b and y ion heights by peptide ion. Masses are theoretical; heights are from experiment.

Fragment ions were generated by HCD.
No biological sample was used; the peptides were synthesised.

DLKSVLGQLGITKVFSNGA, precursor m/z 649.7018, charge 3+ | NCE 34
147.076 45 y2
229.118 32 b2
261.119 14 y3
272.160 4 b5++
348.151 7 y4
357.213 24 b3
421.243 24 b8++
444.245 13 b4
477.785 6 b9++
495.220 13 y5
506.295 4 b10++
543.314 34 b5
594.288 7 y6
613.361 40 b12++
656.398 64 b6
713.419 26 b7
722.383 26 y7
726.943 7 b14++
752.430 4 y15++
823.431 85 y8
841.478 100 b8
843.993 4 b16++
929.525 4 b18++
936.515 17 y9
954.562 10 b9
993.536 70 y10
1011.583 26 b10
1106.620 10 y11
1124.667 4 b11

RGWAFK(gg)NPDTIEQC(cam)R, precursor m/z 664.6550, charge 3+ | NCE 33
175.119 10 y1
214.130 1 b2
335.150 7 y2
400.209 9 b3
430.730 11 b6++
463.208 21 y3
471.246 23 b4
487.751 6 b7++
509.735 27 y8++
536.278 4 b8++
592.251 51 y4
593.791 2 b9++
618.315 50 b5
644.315 3 b10++
705.335 37 y5
806.383 77 y6
860.453 32 b6
921.409 37 y7
974.495 48 b7
1018.462 100 y8
1132.505 14 y9
1186.575 2 b9
1287.623 2 b10

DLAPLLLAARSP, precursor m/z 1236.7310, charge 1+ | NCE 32
229.118 4 b2
300.155 5 b3
359.204 4 y3
397.208 5 b4
510.292 10 b5
623.376 23 b6
736.460 15 b7
807.497 8 b8
937.583 7 y9
1034.636 27 b10
1121.704 100 y11

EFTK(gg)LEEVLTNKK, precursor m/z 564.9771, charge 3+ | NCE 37
147.113 51 y1
245.653 3 y4++
275.208 30 y2
302.195 10 y5++
351.729 4 y6++
367.198 6 b5++
378.166 1 b3
389.251 32 y3
416.250 1 y7++
480.772 2 y8++
490.298 99 y4
537.314 4 y9++
603.382 100 y5
620.304 3 b4
652.840 8 b10++
702.451 43 y6
708.906 7 y11++
733.388 3 b5
831.493 29 y7
862.430 2 b6
960.536 22 y8
991.473 2 b7
1073.620 17 y9
1304.673 2 b10

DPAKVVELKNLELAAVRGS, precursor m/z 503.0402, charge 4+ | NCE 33
106.050 12 y1
209.624 1 y4++
213.087 6 b2
245.143 6 y5++
280.661 5 y6++
284.124 7 b3
319.172 11 y3
337.203 2 y7++
412.219 7 b4
418.241 45 y4
446.254 3 b12+++
467.268 2 y13+++
489.278 100 y5
490.792 3 b9++
511.287 9 b5
547.814 6 b10++
560.315 80 y6
604.356 7 b11++
610.356 13 b6
668.877 16 b12++
673.399 23 y7
725.419 7 b13++
739.398 9 b7
852.483 17 b8

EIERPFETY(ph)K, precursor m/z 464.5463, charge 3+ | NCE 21
147.113 8 y1
243.134 8 b2
246.099 4 y3++
390.142 10 y2
432.681 40 y6++
491.190 45 y3
510.731 100 y7++
575.252 78 y8++
620.233 31 y4
767.301 9 y5
864.354 14 y6

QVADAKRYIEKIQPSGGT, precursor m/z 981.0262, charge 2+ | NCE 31
228.134 4 b2
321.140 6 y4
418.193 100 y5
546.252 23 y6
708.404 14 b12++
769.432 6 b7
772.433 40 b13++
774.431 16 y14++
787.431 11 y8
820.960 6 b14++
864.476 10 b15++
867.463 4 y16++
892.986 9 b16++
916.473 7 y9
921.497 7 b17++
1045.579 7 b9
1174.621 10 b10
1302.716 14 b11
1415.801 23 b12
1543.859 37 b13

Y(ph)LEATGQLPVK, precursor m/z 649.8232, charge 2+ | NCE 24
147.113 10 y1
246.181 2 y2
343.234 57 y3
357.121 88 b2
371.727 2 y7++
456.318 17 y4
471.766 4 y9++
486.164 27 b3
528.308 5 y10++
557.201 20 b4
584.377 4 y5
641.398 61 y6
658.248 14 b5
742.446 82 y7
813.483 100 y8
843.328 7 b7
942.525 81 y9
956.412 18 b8
1055.609 1 y10
1152.534 3 b10

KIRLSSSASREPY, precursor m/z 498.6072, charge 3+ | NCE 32
182.081 6 y1
242.186 5 b2
256.189 1 b4++
279.134 31 y2
299.705 4 b5++
326.158 1 y5++
343.221 6 b6++
361.677 5 y6++
386.737 8 b7++
398.287 2 b3
405.193 3 y7++
422.256 8 b8++
543.823 5 b10++
564.278 9 y4
598.404 3 b5
608.344 26 b11++
626.818 26 y11++
651.310 55 y5
656.870 4 b12++
683.360 100 y12++
685.436 3 b6
722.347 35 y6
772.468 2 b7
809.379 16 y7
896.411 6 y8
983.443 2 y9

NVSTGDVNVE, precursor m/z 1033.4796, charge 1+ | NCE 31
148.060 2 y1
214.119 100 b2
247.129 8 y2
301.151 15 b3
402.198 3 b4
459.220 6 b5
574.247 68 b6
673.315 63 b7
733.336 5 y7
787.358 18 b8
820.368 6 y8
886.427 22 b9